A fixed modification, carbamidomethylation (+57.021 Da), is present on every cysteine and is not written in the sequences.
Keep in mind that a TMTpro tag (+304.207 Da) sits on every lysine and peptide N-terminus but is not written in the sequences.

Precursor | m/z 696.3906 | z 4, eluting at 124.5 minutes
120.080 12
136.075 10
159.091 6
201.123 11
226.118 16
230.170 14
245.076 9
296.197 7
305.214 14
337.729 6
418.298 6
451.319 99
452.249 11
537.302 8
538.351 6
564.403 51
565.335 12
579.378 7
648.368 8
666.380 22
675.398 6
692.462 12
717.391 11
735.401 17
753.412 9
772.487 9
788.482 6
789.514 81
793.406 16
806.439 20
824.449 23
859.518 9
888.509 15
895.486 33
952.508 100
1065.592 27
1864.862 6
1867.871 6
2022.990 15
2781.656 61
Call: M(ox)ITSAAGIISLLDEEEPQLK
Posterior probability: 99%
Also possible: n/a
Molecular formula: C110[13C]14H210N24[15N]4O40S
Error: +0.1 ppm
Intensity explained: 73%
Taxon: Mus musculus
Peak labels:
451.319  y1
564.403  y2
692.462  y3
789.514  y4
452.249  b1
565.335  b2
666.380  b3
753.412  b4
824.449  b5
895.486  b6
952.508  b7
1065.592  b8
772.487  y4-NH3
648.368  b3-H2O
735.401  b4-H2O
806.439  b5-H2O
888.509  b7-CH4SO
201.123  internal IS
226.118  internal PQ
245.076  internal DE
305.214  intact tag

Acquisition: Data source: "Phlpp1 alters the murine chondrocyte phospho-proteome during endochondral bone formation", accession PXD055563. Source species: Mus musculus. Recorded for this sample: material: chondrocytes; extract: total protein (unenriched); fraction: 04. Protease: trypsin. Data were collected on Orbitrap Fusion Lumos.